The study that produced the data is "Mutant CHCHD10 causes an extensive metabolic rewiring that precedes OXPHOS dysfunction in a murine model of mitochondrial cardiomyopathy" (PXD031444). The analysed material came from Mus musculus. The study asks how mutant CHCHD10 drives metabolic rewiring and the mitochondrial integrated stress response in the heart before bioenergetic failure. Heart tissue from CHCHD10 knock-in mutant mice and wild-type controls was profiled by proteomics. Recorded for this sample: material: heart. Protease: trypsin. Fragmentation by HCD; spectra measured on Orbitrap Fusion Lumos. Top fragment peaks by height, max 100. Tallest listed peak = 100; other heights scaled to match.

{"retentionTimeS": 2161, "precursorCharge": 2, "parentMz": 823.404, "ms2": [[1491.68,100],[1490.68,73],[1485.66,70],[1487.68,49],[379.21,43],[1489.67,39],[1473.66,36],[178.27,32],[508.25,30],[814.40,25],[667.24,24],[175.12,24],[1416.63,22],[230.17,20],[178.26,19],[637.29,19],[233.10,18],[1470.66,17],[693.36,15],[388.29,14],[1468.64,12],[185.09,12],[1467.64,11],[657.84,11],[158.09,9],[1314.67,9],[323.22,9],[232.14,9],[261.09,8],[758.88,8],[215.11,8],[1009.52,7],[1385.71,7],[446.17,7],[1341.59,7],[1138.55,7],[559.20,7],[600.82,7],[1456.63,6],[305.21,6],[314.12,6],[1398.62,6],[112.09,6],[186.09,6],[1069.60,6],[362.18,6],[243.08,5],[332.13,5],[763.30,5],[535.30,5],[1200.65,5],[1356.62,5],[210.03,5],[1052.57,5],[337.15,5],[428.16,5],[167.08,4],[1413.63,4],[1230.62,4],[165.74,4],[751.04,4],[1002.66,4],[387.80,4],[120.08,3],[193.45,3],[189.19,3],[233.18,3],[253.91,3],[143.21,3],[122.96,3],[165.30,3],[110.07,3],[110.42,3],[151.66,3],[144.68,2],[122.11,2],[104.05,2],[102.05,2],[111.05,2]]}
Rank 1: EMANMK[TMTpro]EEFGR
Match confidence: very strong, 99%
Formula: C63[13C]7H113N17[15N]2O22S2
Monoisotopic mass: 1644.7925 Da
Intensity explained: 34%
Cleavages seen: 10 of 10
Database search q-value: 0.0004
Protein: Myosin-6 (Myh6, Q02566)
Position in protein: 850-860
Organism: Mus musculus
Neutral mass: 1644.793 Da
Residues whose order the peaks leave open: none
Annotation: 379.21 (y3); 508.25 (y4); 814.40 (prec-H2O(2+)); 175.12 (y1); 637.29 (y5); 233.10 (a2); 693.36 (y9(2+)); 657.84 (y8(2+)); 158.09 (y1-NH3); 1314.67 (y8); 232.14 (y2); 261.09 (b2); 758.88 (y10(2+)); 215.11 (y2-NH3); 1009.52 (b6); 1385.71 (y9); 446.17 (b4); 1138.55 (b7); 559.20 (b5-H2O); 600.82 (y7(2+)); 305.21 (tag ion); 314.12 (b3-H2O); 112.09 (imm. R-NH3); 1069.60 (y6); 362.18 (y3-NH3); 243.08 (b2-H2O); 332.13 (b3); 535.30 (y6(2+)); 1200.65 (y7); 1052.57 (y6-NH3); 428.16 (b4-H2O); 120.08 (imm. F); 104.05 (imm. M); 102.05 (a1)